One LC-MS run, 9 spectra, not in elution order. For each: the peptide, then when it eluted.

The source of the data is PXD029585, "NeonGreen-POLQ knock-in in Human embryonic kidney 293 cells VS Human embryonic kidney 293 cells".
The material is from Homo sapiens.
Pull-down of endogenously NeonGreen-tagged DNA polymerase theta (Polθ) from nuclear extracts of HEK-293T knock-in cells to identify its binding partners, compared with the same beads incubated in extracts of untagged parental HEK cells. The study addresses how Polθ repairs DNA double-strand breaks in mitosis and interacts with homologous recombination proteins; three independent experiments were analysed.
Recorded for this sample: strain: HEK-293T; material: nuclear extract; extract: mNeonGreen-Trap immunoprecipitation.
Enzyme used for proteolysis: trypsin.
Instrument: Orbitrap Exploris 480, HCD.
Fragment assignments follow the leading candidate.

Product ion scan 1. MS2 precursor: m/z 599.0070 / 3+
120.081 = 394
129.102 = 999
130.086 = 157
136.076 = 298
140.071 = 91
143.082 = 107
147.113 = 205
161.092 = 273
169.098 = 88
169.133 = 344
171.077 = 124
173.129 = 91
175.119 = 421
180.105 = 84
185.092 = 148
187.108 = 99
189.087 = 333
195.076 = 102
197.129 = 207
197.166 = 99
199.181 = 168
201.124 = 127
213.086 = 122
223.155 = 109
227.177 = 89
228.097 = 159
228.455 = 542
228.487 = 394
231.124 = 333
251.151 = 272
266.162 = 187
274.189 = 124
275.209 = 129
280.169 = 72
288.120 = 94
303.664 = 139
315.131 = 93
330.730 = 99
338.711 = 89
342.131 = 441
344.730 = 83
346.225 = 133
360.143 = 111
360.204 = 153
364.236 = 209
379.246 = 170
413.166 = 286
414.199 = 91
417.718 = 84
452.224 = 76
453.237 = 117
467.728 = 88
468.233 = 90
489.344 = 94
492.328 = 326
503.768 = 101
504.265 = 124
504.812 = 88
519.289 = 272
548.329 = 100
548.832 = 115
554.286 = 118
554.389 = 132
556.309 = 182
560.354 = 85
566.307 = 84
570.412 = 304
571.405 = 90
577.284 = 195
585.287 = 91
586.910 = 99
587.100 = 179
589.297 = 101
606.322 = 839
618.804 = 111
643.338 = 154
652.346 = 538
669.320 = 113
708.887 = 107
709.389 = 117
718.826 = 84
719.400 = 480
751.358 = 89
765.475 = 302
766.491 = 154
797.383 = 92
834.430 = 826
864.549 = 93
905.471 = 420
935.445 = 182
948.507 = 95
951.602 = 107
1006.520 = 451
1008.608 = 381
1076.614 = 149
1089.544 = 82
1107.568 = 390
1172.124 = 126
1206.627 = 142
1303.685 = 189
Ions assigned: 175.12 y1; 519.29 y4; 606.32 y5; 303.66 y5 2+; 719.40 y6; 360.20 y6 2+; 834.43 y7; 417.72 y7 2+; 905.47 y8; 453.24 y8 2+; 1006.52 y9; 503.77 y9 2+; 1107.57 y10; 554.29 y10 2+; 1206.63 y11; 1303.69 y12; 652.35 y12 2+; 708.89 y13 2+; 556.31 y15 3+; 266.16 b2; 379.25 b3; 492.33 b4; 344.73 b6 2+; 1076.61 b10; 589.30 y5-NH3; 1089.54 y10-H2O; 643.34 y12-H2O 2+; 288.12 internal TAD; 364.24 internal HLL; 585.29 internal PVTTAD; 504.27 y9 2+ 13C; 709.39 y13 2+ 13C
Match: KHLLPVTTADLSSKER, probability 0.99
Retention time: 35.1 min

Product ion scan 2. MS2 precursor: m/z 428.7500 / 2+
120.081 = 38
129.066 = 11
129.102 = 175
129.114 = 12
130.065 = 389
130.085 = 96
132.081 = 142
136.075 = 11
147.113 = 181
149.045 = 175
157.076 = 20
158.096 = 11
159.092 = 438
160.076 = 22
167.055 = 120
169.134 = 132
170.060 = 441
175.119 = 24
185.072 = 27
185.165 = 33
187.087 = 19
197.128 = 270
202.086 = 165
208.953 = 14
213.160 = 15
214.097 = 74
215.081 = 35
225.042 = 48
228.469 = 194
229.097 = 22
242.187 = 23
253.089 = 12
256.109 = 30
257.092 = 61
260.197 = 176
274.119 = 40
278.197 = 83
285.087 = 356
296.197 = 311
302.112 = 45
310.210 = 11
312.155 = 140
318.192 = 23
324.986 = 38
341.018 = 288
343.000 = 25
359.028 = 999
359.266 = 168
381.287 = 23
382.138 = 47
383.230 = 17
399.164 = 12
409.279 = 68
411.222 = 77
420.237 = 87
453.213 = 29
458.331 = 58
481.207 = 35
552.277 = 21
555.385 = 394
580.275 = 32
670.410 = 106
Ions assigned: 147.11 y1; 260.20 y2; 359.27 y3; 458.33 y4; 555.39 y5; 278.20 y5 2+; 670.41 y6; 302.11 b2; 399.16 b3; 129.10 y1-H2O; 130.09 y1-NH3; 242.19 y2-H2O; 274.12 a2; 420.24 precursor-NH3 2+; 296.20 internal PVV; 312.16 internal DPV; 409.28 internal PVVL; 411.22 internal DPVV; 159.09 imm. W
Match: WDPVVLK, probability 0.99
Retention time: 56.7 min

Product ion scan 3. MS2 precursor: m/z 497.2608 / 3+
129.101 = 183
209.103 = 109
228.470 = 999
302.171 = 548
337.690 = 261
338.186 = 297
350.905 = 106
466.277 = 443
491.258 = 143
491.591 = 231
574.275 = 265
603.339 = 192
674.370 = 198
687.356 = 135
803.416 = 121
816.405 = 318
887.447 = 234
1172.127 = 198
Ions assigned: 338.19 y2; 466.28 y3; 603.34 y4; 302.17 y4 2+; 674.37 y5; 337.69 y5 2+; 803.42 y6; 574.28 b5; 687.36 b6; 816.41 b7; 887.45 b8; 491.26 precursor-H2O 3+; 491.59 precursor-NH3 3+; 209.10 internal AH
Match: TRMQGLEAHKYR, probability 0.99
Retention time: 20.8 min

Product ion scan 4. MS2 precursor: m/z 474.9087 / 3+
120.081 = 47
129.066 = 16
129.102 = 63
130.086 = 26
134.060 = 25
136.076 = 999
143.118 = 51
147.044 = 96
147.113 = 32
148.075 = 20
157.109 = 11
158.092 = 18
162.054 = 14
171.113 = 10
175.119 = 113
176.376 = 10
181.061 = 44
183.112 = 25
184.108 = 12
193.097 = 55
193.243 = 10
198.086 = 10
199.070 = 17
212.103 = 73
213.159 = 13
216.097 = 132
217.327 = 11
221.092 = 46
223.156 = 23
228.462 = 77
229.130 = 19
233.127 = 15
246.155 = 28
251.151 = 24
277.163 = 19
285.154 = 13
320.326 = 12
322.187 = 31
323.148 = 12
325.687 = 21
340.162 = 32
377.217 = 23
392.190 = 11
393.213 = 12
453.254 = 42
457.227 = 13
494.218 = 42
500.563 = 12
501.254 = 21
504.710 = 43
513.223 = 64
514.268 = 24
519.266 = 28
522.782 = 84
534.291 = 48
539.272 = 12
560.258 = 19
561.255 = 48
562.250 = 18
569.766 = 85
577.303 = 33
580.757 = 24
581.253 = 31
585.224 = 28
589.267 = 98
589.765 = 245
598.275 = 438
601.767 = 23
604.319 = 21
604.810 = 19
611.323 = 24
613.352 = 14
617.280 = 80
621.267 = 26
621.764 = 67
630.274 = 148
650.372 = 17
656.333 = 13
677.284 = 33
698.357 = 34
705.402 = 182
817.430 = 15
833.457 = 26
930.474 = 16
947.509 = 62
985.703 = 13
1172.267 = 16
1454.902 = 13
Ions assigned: 147.11 y1; 705.40 y6; 833.46 y7; 947.51 y8; 522.78 y9 2+; 604.32 y10 2+; 216.10 b2; 129.10 y1-H2O; 130.09 y1-NH3; 930.47 y8-NH3; 514.27 y9-NH3 2+; 198.09 b2-H2O; 199.07 b2-NH3; 340.16 internal PNQ; 120.08 imm. F; 136.08 imm. Y
Match: SQYPNQPTRFGK, probability 0.99
Retention time: 29.1 min

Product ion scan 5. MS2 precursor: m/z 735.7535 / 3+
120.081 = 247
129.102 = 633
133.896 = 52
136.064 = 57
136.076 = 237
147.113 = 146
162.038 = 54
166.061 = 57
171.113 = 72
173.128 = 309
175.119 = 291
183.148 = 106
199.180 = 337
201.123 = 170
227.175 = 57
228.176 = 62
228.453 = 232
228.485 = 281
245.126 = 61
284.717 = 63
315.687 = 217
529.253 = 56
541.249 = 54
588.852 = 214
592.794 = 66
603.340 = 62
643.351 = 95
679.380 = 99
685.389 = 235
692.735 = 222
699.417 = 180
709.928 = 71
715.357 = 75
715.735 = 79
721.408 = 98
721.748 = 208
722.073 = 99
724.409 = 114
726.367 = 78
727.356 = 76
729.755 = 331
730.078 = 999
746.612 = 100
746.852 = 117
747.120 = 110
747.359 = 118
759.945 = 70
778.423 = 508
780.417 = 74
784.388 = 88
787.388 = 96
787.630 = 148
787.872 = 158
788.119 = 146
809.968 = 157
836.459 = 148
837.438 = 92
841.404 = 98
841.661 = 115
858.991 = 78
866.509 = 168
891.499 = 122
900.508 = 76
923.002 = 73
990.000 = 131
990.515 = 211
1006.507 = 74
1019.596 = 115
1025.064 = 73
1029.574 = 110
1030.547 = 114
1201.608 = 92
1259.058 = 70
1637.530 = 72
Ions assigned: 175.12 y1; 699.42 y6; 836.46 y7; 588.85 y10 2+; 709.93 y12 2+; 809.97 y14 2+; 866.51 y15 2+; 692.74 y18 3+; 900.51 b8; 1029.57 b9; 685.39 b12 2+; 858.99 b15 2+; 923.00 b16 2+; 245.13 y2-NH3; 729.76 precursor-H2O 3+; 730.08 precursor-NH3 3+
Match: ETSRITVLEALRHPIQVSR, probability 0.99
Retention time: 54.4 min

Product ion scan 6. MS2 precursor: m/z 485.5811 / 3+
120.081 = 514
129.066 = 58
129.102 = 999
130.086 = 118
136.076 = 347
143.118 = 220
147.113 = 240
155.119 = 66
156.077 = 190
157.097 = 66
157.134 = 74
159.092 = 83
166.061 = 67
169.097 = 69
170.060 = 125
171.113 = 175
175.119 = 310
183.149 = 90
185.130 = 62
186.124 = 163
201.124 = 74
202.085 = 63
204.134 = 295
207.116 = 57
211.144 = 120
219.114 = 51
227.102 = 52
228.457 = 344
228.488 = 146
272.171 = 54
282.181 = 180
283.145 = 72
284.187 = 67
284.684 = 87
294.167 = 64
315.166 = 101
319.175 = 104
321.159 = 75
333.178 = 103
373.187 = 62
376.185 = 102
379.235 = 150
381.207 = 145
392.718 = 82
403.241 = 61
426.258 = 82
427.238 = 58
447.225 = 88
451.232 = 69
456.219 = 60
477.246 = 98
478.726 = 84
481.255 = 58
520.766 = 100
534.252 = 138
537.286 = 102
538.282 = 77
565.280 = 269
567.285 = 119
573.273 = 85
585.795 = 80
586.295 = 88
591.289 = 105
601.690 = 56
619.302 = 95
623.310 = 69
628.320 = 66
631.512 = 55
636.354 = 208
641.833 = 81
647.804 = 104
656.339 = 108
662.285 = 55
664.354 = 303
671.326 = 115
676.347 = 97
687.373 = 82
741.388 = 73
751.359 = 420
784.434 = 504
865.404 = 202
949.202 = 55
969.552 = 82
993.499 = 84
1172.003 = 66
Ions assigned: 147.11 y1; 204.13 y2; 333.18 y3; 567.29 y5; 751.36 y7; 376.19 y7 2+; 865.40 y8; 993.50 y9; 671.33 y13 2+; 171.11 b2; 315.17 b4; 129.10 y1-H2O; 130.09 y1-NH3; 186.12 y2-H2O; 143.12 a2; 477.25 internal SFKN; 120.08 imm. F
Match: IGGSFKNPSSFEGK, probability 0.99
Retention time: 38.2 min

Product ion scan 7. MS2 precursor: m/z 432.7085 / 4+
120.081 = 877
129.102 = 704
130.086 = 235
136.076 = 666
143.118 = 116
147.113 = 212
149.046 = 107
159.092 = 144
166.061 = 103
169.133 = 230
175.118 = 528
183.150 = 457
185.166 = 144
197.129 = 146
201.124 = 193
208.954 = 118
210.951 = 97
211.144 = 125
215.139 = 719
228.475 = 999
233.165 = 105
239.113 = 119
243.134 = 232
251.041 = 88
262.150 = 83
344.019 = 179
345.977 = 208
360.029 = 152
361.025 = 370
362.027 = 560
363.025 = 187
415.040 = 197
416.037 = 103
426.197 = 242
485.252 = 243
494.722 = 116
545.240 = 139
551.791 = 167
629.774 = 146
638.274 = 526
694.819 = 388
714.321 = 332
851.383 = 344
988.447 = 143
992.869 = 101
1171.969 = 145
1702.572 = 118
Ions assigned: 175.12 y1; 485.25 y3; 714.32 y5; 851.38 y6; 426.20 y6 2+; 988.45 y7; 494.72 y7 2+; 545.24 y8 2+; 638.27 y10 2+; 694.82 y11 2+; 243.13 b2; 629.77 y10-NH3 2+; 215.14 a2; 183.15 internal PL-CO; 211.14 internal PL; 239.11 internal TH; 120.08 imm. F; 136.08 imm. Y
Match: LEPLGETHHNDFYR, probability 0.99
Retention time: 39.3 min

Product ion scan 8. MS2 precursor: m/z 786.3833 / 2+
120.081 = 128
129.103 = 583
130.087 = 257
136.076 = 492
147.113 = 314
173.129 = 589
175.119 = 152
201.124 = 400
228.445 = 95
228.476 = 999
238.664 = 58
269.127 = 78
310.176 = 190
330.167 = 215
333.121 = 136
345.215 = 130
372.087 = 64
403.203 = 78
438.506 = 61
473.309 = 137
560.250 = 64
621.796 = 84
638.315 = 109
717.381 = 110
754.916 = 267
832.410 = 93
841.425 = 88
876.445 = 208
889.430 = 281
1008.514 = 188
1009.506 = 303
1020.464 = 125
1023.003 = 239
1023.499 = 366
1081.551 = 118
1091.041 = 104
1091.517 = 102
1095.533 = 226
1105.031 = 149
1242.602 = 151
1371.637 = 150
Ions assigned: 147.11 y1; 345.22 y3; 473.31 y4; 717.38 y6; 1095.53 y9; 1242.60 y10; 1371.64 y11; 201.12 b2; 330.17 b3; 129.10 y1-H2O; 130.09 y1-NH3; 173.13 a2; 120.08 imm. F; 136.08 imm. Y
Match: SLEFSYQEDKPTK, probability 0.99
Retention time: 41.2 min

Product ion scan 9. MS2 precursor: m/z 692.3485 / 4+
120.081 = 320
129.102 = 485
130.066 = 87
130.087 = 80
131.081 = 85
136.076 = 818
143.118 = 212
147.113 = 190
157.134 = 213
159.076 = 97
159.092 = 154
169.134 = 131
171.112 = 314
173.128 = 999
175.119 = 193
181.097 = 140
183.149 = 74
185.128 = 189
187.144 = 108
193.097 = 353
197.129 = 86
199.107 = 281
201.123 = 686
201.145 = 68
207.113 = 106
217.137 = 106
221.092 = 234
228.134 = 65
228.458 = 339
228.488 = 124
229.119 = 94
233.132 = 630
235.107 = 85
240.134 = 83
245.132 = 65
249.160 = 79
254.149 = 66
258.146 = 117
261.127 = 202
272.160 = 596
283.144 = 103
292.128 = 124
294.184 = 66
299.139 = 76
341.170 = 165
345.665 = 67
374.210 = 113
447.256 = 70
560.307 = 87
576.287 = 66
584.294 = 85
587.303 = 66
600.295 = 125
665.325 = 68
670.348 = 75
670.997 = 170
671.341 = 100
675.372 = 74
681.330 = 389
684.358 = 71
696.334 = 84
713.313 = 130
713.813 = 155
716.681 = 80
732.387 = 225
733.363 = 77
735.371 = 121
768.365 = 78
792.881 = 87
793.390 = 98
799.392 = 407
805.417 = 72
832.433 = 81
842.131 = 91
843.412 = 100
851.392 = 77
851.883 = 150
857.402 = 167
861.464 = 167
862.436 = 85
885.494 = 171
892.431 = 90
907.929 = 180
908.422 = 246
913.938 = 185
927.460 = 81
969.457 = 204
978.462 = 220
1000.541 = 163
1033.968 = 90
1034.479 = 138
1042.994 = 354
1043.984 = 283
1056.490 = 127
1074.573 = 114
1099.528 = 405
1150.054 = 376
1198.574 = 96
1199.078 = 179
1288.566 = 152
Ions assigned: 147.11 y1; 735.37 y11 2+; 792.88 y12 2+; 857.40 y13 2+; 913.94 y14 2+; 978.46 y15 2+; 1042.99 y16 2+; 1099.53 y17 2+; 733.36 y17 3+; 1150.05 y18 2+; 1198.57 y19 2+; 799.39 y19 3+; 201.12 b2; 272.16 b3; 129.10 y1-H2O; 130.09 y1-NH3; 374.21 y3-NH3; 1033.97 y16-H2O 2+; 1034.48 y16-NH3 2+; 254.15 b3-H2O; 969.46 b17-NH3 2+; 173.13 a2; 793.39 y12 2+ 13C; 1199.08 y19 2+ 13C
Match: SLAVPTIEELEDEEERNHRQMIK, probability 0.99
Retention time: 61.6 min